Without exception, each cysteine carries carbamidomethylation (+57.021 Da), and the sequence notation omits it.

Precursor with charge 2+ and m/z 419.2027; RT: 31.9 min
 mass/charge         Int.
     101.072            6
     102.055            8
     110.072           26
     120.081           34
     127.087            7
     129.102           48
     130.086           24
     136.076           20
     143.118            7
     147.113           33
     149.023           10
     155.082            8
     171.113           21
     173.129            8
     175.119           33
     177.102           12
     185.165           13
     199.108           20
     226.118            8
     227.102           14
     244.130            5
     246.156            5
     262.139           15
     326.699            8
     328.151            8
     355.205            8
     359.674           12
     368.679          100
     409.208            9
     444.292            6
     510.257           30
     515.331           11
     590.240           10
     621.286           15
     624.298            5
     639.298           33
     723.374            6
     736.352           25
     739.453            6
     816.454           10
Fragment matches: imm E = 102.055 | imm F = 120.081 | y1-H2O = 129.102 | y1-NH3 = 130.086 | y1 = 147.113 | a2 = 171.113 | b2 = 199.108 | PE internal = 227.102 | y2-H2O = 244.130 | y2 = 262.139 | b3 = 328.151 | y6-H2O 2+ = 359.674 | y6 2+ = 368.679 | y3 = 409.208 | y4 = 510.257 | y5-H2O = 621.286 | y5 = 639.298 | y6 = 736.352
What it could be:
1. TPETFDK - firm
Mass error: -0.9 ppm
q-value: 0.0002
Residues the ladder does not order: none

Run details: The biological material was derived from Mus musculus. Recorded for this sample: genotype: wild type; material: intestine; extract: integral membrane fraction (carbonate-extracted); time: adult. The protease here was trypsin.